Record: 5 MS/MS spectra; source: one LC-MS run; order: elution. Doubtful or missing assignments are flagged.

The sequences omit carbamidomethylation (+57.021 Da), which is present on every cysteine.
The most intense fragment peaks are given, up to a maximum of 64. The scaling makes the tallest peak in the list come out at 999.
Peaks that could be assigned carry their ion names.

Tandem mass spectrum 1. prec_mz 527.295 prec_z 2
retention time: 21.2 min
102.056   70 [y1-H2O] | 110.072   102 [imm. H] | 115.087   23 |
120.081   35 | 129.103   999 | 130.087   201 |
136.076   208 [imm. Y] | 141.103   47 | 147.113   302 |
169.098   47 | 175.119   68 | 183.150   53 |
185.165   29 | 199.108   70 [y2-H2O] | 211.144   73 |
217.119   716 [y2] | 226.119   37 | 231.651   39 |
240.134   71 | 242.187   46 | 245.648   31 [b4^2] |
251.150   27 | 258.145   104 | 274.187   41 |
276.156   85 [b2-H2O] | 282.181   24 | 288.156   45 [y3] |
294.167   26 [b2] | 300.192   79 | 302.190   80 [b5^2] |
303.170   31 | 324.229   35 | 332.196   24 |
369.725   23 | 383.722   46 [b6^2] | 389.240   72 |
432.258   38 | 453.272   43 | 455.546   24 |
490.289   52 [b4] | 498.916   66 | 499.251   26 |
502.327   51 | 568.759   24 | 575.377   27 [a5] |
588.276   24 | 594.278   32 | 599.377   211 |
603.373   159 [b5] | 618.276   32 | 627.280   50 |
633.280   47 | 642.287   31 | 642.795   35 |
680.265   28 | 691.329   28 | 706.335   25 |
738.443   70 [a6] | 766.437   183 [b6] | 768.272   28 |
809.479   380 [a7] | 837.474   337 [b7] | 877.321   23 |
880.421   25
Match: RHPVLYAPT
Confidence: 95%
Elemental formula: C49H76N14O12 | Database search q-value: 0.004 | Specificity: one end was not made by the enzyme

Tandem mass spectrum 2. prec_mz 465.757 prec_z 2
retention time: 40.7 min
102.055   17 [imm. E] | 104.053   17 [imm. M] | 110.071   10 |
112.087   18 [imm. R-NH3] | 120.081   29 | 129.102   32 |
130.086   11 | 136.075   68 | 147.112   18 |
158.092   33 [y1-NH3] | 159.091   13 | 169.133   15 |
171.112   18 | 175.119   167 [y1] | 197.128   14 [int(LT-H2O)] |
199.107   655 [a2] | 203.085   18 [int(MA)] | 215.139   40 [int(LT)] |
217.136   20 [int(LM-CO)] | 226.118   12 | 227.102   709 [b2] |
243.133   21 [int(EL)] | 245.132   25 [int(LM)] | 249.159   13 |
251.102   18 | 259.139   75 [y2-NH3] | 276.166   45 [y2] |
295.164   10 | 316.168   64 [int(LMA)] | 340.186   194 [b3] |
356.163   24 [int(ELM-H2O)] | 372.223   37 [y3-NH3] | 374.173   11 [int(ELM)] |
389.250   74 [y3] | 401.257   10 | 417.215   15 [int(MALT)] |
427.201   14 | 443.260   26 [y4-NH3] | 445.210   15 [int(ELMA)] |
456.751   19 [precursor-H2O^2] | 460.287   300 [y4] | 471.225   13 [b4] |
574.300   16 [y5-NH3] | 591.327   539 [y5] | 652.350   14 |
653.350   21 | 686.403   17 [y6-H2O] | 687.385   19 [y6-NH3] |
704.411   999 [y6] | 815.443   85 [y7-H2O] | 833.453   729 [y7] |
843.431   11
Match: PELMALTR
Confidence: 99%
Elemental formula: C40H71N11O12S | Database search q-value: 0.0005 | Specificity: one end was not made by the enzyme

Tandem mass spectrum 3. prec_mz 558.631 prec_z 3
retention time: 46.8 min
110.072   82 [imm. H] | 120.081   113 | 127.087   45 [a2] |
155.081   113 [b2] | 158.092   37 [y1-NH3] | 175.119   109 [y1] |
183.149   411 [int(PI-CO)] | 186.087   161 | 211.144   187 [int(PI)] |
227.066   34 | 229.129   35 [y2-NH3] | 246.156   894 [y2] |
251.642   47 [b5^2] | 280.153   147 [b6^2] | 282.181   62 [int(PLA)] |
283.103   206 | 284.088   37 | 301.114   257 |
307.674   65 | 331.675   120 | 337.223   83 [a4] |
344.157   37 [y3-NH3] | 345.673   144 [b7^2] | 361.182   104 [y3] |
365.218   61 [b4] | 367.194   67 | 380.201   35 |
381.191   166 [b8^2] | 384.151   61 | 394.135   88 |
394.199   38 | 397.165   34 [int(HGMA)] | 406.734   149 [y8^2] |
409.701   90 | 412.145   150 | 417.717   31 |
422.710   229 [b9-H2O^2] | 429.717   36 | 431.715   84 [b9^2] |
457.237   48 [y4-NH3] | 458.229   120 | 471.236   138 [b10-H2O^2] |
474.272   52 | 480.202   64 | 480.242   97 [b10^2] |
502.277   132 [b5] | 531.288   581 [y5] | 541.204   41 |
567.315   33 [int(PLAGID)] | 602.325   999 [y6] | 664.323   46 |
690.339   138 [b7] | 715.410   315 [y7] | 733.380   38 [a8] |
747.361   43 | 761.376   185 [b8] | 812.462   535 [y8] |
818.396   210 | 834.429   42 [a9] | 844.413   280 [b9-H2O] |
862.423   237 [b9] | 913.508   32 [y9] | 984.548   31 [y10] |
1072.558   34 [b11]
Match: PGPIHGMATPLAGIDAR
Confidence: 99%
Elemental formula: C73H120N22O21S | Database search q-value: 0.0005 | Specificity: one end was not made by the enzyme

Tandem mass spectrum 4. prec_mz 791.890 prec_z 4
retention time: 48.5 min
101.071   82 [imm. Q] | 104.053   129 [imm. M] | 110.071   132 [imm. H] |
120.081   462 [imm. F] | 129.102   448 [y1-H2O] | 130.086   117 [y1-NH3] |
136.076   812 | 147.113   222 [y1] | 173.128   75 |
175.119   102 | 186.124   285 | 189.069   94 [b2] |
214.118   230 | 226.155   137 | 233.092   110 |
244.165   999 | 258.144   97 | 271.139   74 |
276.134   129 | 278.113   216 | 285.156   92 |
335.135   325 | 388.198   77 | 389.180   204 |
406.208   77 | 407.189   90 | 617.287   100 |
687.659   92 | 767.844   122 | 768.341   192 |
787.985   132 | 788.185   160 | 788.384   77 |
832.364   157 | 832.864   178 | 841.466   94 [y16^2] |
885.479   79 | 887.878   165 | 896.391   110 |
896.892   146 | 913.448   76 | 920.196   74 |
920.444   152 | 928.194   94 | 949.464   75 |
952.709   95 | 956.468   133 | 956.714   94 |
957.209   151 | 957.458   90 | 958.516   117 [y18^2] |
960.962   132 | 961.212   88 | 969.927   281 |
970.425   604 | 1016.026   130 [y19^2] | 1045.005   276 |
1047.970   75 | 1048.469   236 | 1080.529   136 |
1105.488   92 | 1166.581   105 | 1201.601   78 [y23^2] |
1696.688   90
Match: MGIQDAFADNADFSGLTKDN[+0.9840]GLKVSNVAHK
Confidence: 30%
Not ruled out: MGIQDAFADNADFSGLTKDNGLKVSN[+0.9840]VAHK (prob. 10%)
Localization is not certain.

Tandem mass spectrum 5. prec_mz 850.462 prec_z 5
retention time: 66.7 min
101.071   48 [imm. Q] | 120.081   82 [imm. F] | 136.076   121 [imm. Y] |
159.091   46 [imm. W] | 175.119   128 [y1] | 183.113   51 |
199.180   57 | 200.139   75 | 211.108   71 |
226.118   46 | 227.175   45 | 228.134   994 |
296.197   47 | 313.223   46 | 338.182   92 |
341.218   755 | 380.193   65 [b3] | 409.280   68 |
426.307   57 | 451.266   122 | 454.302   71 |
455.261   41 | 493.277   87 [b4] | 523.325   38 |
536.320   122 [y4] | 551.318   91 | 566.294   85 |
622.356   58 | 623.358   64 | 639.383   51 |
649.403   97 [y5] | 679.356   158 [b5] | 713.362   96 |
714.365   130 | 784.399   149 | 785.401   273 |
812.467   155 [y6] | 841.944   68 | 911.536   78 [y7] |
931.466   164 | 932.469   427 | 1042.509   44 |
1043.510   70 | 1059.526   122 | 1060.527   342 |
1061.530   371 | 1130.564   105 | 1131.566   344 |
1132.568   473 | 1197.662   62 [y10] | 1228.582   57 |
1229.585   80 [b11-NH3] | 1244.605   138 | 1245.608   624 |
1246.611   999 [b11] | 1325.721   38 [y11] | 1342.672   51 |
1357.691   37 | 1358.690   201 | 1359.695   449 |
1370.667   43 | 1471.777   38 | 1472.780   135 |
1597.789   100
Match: IEHLWPQGPSTVDAAFLWDKKLYLIQGTQVYIFLTR at M+1
Confidence: 80%
Not ruled out: IEHLWPQ[+0.9840]GPSTVDAAFLWDKKLYLIQGTQVYIFLTR (prob. 5%)
Either deamidation, or the instrument picked a heavier isotope.

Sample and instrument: The protease here was trypsin. The experiment used Q Exactive HF-X as its mass spectrometer.